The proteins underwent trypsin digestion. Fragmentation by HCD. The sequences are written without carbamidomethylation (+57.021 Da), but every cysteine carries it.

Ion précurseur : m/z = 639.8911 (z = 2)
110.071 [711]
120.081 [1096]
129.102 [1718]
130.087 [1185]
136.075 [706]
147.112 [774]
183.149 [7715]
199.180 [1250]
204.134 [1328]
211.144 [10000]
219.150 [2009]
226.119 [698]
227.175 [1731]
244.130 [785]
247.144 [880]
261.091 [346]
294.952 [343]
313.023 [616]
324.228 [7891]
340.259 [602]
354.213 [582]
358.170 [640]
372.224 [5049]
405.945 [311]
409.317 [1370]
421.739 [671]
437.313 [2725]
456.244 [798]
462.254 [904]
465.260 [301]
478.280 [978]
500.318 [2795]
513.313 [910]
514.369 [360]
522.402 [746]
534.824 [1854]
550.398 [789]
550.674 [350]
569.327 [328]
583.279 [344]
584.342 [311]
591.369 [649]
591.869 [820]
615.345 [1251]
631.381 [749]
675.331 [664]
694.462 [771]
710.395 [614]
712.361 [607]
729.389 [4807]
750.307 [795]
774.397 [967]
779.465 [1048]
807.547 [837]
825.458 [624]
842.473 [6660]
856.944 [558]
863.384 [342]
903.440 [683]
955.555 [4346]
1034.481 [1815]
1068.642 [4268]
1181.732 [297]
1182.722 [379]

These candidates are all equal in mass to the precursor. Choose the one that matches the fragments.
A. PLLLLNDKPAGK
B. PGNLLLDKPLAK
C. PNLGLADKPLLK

Option A. The number of matched b and y ions is 19 for A, 3 for B and 3 for C.

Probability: 99%
Ion assignments: 129.102: y1-H2O; 130.087: y1-NH3; 147.112: y1; 183.149: a2; 199.180: internal-LL-CO; 204.134: y2; 211.144: b2; 226.119: internal-PAG; 227.175: internal-LL; 244.130: internal-DK; 324.228: b3; 340.259: internal-LLL; 354.213: y4-H2O; 358.170: internal-NDK; 372.224: y4; 409.317: a4; 421.739: y8 2+; 437.313: b4; 456.244: internal-LLND; 478.280: y9 2+; 500.318: y5; 522.402: a5; 534.824: y10 2+; 550.398: b5; 591.369: y11 2+; 591.869: y11 2+ 13C; 615.345: y6; 631.381: p-NH3 2+; 712.361: y7-NH3; 729.389: y7; 779.465: b7; 842.473: y8; 955.555: y9; 1068.642: y10; 1181.732: y11